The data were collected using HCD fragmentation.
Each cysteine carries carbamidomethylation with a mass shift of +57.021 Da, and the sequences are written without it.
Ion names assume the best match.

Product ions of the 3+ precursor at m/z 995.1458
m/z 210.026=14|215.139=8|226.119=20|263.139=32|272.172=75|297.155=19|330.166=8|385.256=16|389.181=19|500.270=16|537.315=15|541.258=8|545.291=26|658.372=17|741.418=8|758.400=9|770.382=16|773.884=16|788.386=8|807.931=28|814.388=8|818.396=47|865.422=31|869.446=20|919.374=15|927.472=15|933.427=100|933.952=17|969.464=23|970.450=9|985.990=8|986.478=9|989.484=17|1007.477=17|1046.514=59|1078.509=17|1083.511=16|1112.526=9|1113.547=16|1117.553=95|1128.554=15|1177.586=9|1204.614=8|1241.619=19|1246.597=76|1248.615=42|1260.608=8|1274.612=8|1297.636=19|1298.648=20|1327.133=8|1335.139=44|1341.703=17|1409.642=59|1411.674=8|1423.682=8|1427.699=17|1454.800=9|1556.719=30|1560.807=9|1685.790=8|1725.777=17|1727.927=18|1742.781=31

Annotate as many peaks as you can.
272.172 [y2 +PR] | 385.256 [y3 +I] | 545.291 [y4 +C] | 658.372 [y5 +L] | 818.396 [y6 +C] | 933.427 [y7 +D] | 1046.514 [y8 +L] | 1117.553 [y9 +A] | 1246.597 [y10 +E] | 1409.642 [y11 +Y] | 1556.719 [y12 +F] | 1685.790 [y13 +E] | 1742.781 [y14 +G] | 1335.139 [y22++] | 541.258 [b5] | 1128.554 [b10] | 1241.619 [b11 +L] | 1298.648 [b12 +G] | 1427.699 [b13 +E] | 933.952 [b16++ +FYE] | 969.464 [b17++ +A] | 1083.511 [b19++ +LD] | 1725.777 [y14-NH3] | 1112.526 [y18-NH3++] | 297.155 [b3-H2O] | 989.484 [precursor-NH3+++]

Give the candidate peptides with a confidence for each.
ADKPETTKEQLGEFYEALDCLCIPR, probability 99%

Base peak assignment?
That's y7 at m/z 933.427, in other words the last 7 residues (DCLCIPR), charge 1+.

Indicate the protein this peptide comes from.
Alpha-1-acid glycoprotein 2 (ORM2, P19652), residues 146 to 170.